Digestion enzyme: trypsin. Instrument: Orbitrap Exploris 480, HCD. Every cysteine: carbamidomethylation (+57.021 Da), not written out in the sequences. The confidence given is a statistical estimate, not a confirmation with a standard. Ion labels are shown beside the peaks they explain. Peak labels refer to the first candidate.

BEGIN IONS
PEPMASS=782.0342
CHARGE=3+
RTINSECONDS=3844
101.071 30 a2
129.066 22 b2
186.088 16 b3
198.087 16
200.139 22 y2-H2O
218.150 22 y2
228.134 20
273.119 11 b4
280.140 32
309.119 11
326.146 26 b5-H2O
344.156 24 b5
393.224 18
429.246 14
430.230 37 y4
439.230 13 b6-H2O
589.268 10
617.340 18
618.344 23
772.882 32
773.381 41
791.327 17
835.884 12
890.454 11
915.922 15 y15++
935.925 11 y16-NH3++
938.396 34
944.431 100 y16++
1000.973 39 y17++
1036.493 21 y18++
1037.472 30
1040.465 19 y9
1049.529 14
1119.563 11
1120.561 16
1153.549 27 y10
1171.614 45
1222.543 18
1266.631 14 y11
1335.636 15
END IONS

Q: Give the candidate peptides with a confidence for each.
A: GAGSAIGCEFQILDDDKHPDAK 0.99

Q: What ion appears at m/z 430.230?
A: The ion y4 gives the peak at m/z 430.230; it corresponds to the last 4 residues (PDAK), charge 1+.

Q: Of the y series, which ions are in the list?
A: y2, y4, y9, y10, y11, y15, y16, y17 and y18.